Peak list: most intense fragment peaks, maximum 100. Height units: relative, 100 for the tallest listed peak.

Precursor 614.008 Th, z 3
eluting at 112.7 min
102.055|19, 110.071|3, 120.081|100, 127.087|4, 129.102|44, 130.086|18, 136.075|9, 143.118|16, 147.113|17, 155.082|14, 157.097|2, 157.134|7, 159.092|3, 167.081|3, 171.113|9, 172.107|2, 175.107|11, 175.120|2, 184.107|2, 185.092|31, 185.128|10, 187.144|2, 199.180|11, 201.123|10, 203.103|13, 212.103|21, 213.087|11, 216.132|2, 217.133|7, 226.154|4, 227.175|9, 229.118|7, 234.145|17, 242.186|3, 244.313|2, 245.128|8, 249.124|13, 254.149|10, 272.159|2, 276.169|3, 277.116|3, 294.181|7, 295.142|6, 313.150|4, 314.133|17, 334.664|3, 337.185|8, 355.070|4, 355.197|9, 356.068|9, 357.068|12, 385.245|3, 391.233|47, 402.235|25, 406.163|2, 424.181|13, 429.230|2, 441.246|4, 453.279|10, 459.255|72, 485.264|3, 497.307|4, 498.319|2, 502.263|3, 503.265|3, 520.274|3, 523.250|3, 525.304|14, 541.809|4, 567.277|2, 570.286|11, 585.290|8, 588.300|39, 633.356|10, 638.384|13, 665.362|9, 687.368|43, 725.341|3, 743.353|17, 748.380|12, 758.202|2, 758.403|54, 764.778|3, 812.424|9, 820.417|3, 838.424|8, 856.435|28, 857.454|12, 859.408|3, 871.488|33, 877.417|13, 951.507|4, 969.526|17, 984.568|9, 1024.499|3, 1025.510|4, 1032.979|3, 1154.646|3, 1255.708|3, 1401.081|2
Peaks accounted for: 102.055 (imm E) | 127.087 (int PG-CO) | 129.102 (y1-H2O) | 130.086 (y1-NH3) | 143.118 (int GL-CO) | 147.113 (y1) | 155.082 (int PG) | 157.097 (int GV) | 157.134 (int LA-CO) | 171.113 (int GL) | 175.107 (a2) | 185.092 (b2-H2O) | 185.128 (int LA) | 199.180 (int LI-CO) | 201.123 (int VT) | 203.103 (b2) | 216.132 (y2-H2O) | 227.175 (int LI) | 229.118 (int VE) | 234.145 (y2) | 254.149 (int PGV) | 272.159 (int TGL) | 313.150 (int GPAS) | 314.133 (b3-H2O) | 355.197 (int PGVT) | 385.245 (int TGLI) | 402.235 (y4) | 441.246 (y5-H2O) | 459.255 (y5) | 525.304 (int PGVTGL) | 567.277 (b6-H2O) | 570.286 (y6-H2O) | 585.290 (b6) | 588.300 (y6) | 687.368 (y7) | 725.341 (b8-H2O) | 743.353 (b8) | 758.403 (y8) | 838.424 (b9-H2O) | 856.435 (b9) | 871.488 (y9) | 951.507 (b10-H2O) | 969.526 (b10) | 984.568 (y10)
Ranking:
  TTEPGVTGLILAVEGPASK	very strong, 99%
Bond coverage: 12 of 18; Protein match: Protein RRP5 homolog (Pdcd11, Q6NS46); Location: 982-1000; Neutral mass: 1839.002 Da

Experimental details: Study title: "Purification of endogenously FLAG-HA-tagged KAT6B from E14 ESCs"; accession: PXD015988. Material from Mus musculus was analysed. Experimental condition: strain: E14 embryonic stem cells; material: nuclear extract; genotype: endogenous N-terminal FLAG-HA-tagged Kat6b; treatment: FLAG affinity purification, bait KAT6B; extract: anti-FLAG pull-down eluate, in-gel trypsin digest. The peptides result from digestion with trypsin. Spectra were acquired by HCD fragmentation; the instrument was Orbitrap Fusion Lumos.